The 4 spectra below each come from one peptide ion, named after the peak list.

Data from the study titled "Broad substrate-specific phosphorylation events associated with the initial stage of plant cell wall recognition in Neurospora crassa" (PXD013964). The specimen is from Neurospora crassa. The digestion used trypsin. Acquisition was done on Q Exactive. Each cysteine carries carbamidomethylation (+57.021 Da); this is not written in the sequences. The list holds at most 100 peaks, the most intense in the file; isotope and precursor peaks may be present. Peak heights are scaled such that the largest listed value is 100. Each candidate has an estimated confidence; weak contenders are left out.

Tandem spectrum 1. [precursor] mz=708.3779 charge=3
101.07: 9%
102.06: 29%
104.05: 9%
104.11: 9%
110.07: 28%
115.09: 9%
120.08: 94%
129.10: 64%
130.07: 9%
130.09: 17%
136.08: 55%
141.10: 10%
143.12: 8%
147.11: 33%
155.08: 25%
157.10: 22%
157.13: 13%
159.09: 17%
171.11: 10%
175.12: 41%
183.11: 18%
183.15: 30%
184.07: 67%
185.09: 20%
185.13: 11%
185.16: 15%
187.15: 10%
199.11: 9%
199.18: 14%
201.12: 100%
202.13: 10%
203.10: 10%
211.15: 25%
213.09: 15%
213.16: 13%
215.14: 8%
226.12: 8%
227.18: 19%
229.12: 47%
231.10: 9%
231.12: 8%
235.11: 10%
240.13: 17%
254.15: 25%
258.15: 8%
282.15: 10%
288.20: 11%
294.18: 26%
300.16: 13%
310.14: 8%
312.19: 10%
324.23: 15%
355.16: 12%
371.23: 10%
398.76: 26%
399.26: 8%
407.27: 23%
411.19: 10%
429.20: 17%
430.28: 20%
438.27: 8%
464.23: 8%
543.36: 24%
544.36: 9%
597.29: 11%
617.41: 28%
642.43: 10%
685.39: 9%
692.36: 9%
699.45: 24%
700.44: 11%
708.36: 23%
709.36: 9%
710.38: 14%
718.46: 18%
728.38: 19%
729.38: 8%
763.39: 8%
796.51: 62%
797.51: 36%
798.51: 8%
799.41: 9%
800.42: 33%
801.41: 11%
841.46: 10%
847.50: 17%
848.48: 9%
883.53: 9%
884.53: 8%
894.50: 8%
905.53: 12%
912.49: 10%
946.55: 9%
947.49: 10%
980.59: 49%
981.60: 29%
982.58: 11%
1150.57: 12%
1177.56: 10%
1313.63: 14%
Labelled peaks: immonium E = 102.06 | immonium F = 120.08 | y1-H2O = 129.10 | y1-NH3 = 130.09 | y1 = 147.11 | y2 = 294.18 | y3 = 407.27 | y5 = 617.41 | b6 = 685.39 | y6-H2O = 700.44 | y6 = 718.46 | b7 = 800.42 | y7 = 847.50 | y8 = 946.55 | b8 = 947.49
Sequence: KTLNDLDFTEVETPILFK [very high, 99%]

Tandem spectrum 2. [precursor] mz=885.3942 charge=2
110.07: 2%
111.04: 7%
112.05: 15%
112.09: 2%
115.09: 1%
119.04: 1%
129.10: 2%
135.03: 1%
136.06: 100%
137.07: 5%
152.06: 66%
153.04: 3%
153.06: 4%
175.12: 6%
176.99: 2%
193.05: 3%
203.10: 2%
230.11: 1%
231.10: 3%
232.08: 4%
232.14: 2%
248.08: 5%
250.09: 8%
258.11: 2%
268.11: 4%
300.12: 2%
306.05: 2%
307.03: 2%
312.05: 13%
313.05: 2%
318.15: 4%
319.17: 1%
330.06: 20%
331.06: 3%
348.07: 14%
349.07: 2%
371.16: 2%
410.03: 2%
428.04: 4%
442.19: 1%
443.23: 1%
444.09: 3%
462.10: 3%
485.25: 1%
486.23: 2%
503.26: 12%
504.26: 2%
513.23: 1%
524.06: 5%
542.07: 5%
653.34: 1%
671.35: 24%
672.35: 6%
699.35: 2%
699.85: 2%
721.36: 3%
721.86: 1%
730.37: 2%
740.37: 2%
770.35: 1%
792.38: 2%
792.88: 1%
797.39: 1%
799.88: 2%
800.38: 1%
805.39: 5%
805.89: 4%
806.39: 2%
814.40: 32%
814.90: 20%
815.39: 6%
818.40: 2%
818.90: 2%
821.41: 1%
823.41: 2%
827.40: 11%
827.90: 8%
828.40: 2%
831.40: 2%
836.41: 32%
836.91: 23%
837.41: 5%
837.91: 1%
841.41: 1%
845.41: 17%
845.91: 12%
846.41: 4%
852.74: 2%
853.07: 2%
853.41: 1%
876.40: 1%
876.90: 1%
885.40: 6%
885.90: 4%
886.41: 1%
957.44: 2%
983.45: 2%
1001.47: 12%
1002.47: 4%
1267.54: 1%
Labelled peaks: immonium R-NH3 = 112.09 | y1 = 175.12 | a2 = 203.10 | int SAA = 230.11 | b2 = 231.10 | y2 = 232.14 | b3-H2O = 300.12 | y3 = 319.17 | b4-H2O = 371.16 | b5-H2O = 442.19 | y5-H2O = 485.25 | y5-NH3 = 486.23 | y5 = 503.26 | y5 13C = 504.26 | b6-H2O = 513.23 | y7-H2O = 653.34 | y7 = 671.35 | y7 13C = 672.35 | y16-H3PO4++ = 721.36 | y16-H3PO4++ 13C = 721.86 | y8-H3PO4 = 740.37 | y16++ = 770.35 | b9 = 831.40 | prec-H3PO4++ = 836.41 | prec-H3PO4++ 13C = 836.91 | prec-H3PO4++ 13C2 = 837.41 | prec-H3PO4++ 13C3 = 837.91 | y9-H3PO4 = 841.41 | prec++ = 885.40 | prec++ 13C = 885.90 | prec++ 13C2 = 886.41 | b11-H3PO4 = 1001.47 | b11-H3PO4 13C = 1002.47 | b13 = 1267.54
Sequence: TESAAASGRTS[Phospho]PAPSSGR [high, 95%]

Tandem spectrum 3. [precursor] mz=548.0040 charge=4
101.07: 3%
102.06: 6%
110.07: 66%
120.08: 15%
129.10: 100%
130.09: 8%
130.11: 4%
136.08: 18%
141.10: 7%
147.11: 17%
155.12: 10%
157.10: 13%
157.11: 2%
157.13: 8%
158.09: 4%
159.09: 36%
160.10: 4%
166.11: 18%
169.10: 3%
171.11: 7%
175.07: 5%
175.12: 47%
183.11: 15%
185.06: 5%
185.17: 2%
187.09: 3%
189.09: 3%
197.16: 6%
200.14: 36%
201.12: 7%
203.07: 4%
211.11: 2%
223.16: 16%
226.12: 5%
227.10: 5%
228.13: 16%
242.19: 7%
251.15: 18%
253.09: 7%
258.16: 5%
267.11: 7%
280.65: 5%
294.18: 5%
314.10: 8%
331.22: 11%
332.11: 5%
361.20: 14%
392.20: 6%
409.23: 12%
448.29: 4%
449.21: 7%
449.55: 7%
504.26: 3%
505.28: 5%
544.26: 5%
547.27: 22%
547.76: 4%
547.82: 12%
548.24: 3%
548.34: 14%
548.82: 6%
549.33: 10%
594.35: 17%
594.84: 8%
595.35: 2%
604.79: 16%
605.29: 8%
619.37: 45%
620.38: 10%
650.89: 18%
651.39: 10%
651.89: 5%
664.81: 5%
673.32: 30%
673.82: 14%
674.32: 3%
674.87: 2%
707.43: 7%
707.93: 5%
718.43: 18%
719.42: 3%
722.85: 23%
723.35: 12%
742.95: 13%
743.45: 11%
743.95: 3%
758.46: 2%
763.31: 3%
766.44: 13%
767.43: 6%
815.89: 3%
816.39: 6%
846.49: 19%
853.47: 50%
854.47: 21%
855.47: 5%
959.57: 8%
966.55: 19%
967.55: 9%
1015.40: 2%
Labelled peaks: immonium E = 102.06 | immonium H = 110.07 | immonium F = 120.08 | y1-H2O = 157.11 | y1-NH3 = 158.09 | immonium W = 159.09 | immonium W 13C = 160.10 | y2++ = 166.11 | y1 = 175.12 | a2 = 200.14 | b2-NH3 = 211.11 | b2 = 228.13 | y4++ = 280.65 | int DSE-H2O = 314.10 | y2 = 331.22 | int DSE = 332.11 | y10+++ = 449.21 | y10+++ 13C = 449.55 | y12+++ = 544.26 | y9++ = 604.79 | y9++ 13C = 605.29 | y10-NH3++ = 664.81 | y10++ = 673.32 | y10++ 13C = 673.82 | y10++ 13C2 = 674.32 | y11++ = 722.85 | y11++ 13C = 723.35 | y12++ = 815.89
Sequence: NLDSEWVHDKFEENDRR [very high, 99%]

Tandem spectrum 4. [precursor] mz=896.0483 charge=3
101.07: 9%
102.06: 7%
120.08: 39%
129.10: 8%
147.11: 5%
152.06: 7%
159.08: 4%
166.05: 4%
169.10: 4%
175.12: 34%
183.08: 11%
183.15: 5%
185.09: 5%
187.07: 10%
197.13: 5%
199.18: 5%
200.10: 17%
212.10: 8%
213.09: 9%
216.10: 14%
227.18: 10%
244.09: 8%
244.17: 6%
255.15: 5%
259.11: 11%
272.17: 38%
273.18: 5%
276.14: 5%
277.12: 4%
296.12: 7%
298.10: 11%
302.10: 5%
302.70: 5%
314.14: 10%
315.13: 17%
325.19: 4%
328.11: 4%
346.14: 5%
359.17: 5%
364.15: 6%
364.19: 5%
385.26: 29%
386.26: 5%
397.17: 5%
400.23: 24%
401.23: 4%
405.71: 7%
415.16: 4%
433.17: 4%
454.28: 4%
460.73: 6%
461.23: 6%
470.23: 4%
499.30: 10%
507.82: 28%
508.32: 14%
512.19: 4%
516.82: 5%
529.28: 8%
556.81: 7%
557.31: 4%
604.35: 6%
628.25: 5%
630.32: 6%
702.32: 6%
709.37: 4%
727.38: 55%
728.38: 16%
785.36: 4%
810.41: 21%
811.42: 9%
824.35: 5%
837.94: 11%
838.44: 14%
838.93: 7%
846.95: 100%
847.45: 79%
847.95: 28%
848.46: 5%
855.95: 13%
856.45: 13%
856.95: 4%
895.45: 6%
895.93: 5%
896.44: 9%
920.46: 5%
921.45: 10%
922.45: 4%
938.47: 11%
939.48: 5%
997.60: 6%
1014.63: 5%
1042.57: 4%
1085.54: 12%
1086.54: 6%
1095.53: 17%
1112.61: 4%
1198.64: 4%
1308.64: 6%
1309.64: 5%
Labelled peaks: immonium Q = 101.07 | immonium E = 102.06 | immonium F = 120.08 | y1 = 175.12 | b2-NH3 = 183.08 | b2 = 200.10 | y2-NH3 = 255.15 | y2 = 272.17 | y2 13C = 273.18 | int PDT-H2O = 296.12 | b3-NH3 = 298.10 | int PDT = 314.14 | b3 = 315.13 | int DPD = 328.11 | y6++ = 364.19 | y3 = 400.23 | y3 13C = 401.23 | y7-H3PO4++ = 405.71 | y4 = 529.28 | b6 = 628.25 | y5 = 630.32 | y6-H2O = 709.37 | y6 = 727.38 | y6 13C = 728.38 | y7-H3PO4 = 810.41 | y7-H3PO4 13C = 811.42 | y8-H3PO4 = 938.47 | y8-H3PO4 13C = 939.48 | y9-H3PO4 = 1085.54 | y9-H3PO4 13C = 1086.54 | y10-H3PO4 = 1198.64
Sequence: AQDPDTTMEGESQLFQT[Phospho]PTEQPR [very high, 99%]